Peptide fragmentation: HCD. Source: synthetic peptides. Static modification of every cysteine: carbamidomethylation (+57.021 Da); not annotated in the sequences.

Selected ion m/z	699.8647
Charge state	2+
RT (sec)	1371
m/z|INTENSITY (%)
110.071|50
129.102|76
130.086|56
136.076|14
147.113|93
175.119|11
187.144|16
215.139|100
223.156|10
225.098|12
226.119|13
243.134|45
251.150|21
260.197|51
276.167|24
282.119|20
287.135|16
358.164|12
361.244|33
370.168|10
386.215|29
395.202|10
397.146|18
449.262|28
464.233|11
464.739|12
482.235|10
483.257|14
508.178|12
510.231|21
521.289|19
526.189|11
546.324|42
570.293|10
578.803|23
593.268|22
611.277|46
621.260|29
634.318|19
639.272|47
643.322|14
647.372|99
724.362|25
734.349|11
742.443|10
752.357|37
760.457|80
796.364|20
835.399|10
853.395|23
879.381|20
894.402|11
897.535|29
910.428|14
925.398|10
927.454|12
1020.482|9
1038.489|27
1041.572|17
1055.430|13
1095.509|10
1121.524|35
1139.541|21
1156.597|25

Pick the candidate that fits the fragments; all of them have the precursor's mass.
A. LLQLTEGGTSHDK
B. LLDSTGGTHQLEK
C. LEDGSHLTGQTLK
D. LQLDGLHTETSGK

LEDGSHLTGQTLK, listed as C. The b and y ions that match come to 2 for A, 2 for B, 19 for C and 2 for D.

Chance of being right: 99%
Assignments:
147.113 → y1
260.197 → y2
361.244 → y3
546.324 → y5
647.372 → y6
760.457 → y7
449.262 → y8(2+)
1041.572 → y10
521.289 → y10(2+)
1156.597 → y11
578.803 → y11(2+)
643.322 → y12(2+)
243.134 → b2
358.164 → b3
639.272 → b6
752.357 → b7
910.428 → b9
1038.489 → b10
1139.541 → b11
129.102 → y1-18
130.086 → y1-17
742.443 → y7-18
570.293 → y11-17(2+)
634.318 → y12-18(2+)
621.260 → b6-18
734.349 → b7-18
835.399 → b8-18
1020.482 → b10-18
1121.524 → b11-18
215.139 → a2
611.277 → a6
724.362 → a7
223.156 → HL-28 internal
225.098 → SH internal
251.150 → HL internal
282.119 → GSH internal
287.135 → TGQ internal
395.202 → GSHL internal
397.146 → DGSH internal
110.071 → imm(H)